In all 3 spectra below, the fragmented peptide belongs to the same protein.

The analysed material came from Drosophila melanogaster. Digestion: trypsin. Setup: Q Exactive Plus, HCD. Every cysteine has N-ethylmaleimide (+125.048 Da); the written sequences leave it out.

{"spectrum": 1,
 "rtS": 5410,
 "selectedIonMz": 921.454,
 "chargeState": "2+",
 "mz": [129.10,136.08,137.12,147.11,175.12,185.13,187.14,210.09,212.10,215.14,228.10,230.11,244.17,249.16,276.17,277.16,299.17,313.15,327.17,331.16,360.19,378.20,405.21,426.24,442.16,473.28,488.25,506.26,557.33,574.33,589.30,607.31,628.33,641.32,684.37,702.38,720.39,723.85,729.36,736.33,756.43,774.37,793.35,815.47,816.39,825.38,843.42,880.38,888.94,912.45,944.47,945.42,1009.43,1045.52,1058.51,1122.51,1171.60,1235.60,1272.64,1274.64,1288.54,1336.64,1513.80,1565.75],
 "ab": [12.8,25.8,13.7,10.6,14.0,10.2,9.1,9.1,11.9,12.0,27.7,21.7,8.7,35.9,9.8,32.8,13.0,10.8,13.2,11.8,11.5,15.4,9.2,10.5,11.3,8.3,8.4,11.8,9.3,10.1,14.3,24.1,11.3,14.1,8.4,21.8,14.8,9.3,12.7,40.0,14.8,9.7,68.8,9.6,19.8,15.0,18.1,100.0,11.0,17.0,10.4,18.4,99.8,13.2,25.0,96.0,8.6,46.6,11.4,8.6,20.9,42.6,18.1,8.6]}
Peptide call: YLTQTLLQ(deam)SGPSM(ox)ETR
ID confidence: confident
Close rivals: nothing close
Explained peaks:
880.38	y8
1009.43	y9
1122.51	y10
793.35	y7
1235.60	y11
1336.64	y12
736.33	y6
249.16	a2
277.16	b2
136.08	Y immonium
1058.51	y10-64
607.31	b5
702.38	b6-18
230.11	internal TQ
816.39	y8-64
912.45	precursor-18^2
378.20	b3
720.39	b6
589.30	b5-18
175.12	y1
729.36	y7-64
215.14	internal LT
212.10	internal TQ-18
506.26	b4
331.16	internal TQT
360.19	b3-18
1272.64	b12-18
313.15	internal TQT-18
276.17	y2
774.37	y14-18^2
815.47	b7-18
723.85	y13-18^2
405.21	y3
187.14	internal LT-28
1171.60	y11-64
1565.75	y14
488.25	b4-18

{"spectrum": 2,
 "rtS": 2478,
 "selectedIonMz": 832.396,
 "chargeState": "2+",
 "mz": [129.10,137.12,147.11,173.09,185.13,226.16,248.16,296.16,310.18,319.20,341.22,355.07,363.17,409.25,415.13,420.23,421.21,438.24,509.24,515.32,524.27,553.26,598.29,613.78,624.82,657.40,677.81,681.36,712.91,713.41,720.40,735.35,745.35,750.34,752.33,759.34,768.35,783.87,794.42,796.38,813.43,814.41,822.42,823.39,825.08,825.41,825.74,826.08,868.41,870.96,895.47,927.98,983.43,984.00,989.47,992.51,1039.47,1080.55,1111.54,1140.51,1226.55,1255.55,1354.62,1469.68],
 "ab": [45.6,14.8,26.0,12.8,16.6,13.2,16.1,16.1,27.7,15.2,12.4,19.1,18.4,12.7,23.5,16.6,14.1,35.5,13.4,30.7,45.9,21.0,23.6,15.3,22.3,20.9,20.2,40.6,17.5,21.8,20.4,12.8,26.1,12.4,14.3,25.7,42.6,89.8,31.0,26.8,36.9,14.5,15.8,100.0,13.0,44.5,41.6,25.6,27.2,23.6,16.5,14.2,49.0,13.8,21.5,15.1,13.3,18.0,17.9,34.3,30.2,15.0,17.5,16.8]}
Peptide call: PPTLDTGADDKDQYK
ID confidence: confident
Close rivals: nothing close
Explained peaks:
823.39	precursor-18^2
783.87	y14^2
983.43	b10
524.27	b5
129.10	y1-18
681.36	y5
438.24	y3
1140.51	y10
1226.55	b12
310.18	y2
868.41	b9
796.38	y6
147.11	y1
759.34	b14^2
553.26	y4
677.81	b13^2
1111.54	b11
1354.62	b13
1469.68	y13
420.23	y3-18
296.16	b3
613.78	b12^2
1255.55	y11
421.21	y3-17
1039.47	y9
735.35	y13^2
409.25	b4
750.34	b14-18^2

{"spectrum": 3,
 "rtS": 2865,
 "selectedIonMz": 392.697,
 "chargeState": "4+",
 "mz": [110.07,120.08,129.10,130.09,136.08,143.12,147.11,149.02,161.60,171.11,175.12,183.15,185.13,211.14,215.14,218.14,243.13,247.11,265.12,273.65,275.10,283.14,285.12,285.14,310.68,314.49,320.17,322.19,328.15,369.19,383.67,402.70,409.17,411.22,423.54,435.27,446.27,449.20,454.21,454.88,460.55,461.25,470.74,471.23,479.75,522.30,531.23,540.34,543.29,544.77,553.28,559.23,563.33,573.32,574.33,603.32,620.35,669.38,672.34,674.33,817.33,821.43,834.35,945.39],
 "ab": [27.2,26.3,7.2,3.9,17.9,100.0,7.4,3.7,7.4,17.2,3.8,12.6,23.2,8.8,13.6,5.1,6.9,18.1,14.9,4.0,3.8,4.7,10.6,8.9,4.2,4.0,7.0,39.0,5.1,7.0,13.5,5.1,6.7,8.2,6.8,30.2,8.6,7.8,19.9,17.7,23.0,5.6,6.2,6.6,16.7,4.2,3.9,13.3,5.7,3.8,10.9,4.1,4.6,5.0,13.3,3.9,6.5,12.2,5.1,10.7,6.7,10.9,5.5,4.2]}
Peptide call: GLEYFHSNGQIHR(+10)
ID confidence: confident
Close rivals: nothing close
Explained peaks:
143.12	a2
322.19	y2
435.27	y3
110.07	H immonium
120.08	F immonium
185.13	y1
136.08	Y immonium
171.11	b2
479.75	y8^2
215.14	internal LE-28
553.28	y9^2
821.43	y7
285.14	internal FH
411.22	y7^2
161.60	y2^2
320.17	y8^3
369.19	y9^3
243.13	internal LE
423.54	y10^3
471.23	y8-17^2
620.35	y5
470.74	y8-18^2
402.70	y7-17^2
218.14	y3^2
563.33	y4
310.68	y5^2
273.65	y4-17^2
603.32	y5-17
544.77	y9-17^2

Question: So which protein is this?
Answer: non-specific serine/threonine protein kinase (fray, A0A126GUV7).

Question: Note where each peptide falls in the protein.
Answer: GLEYFHSNGQIHR (309-321), PPTLDTGADDKDQYK (420-434), YLTQTLLQSGPSMETR (475-490).

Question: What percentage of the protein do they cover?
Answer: 6% of the protein: 44 of 707 residues.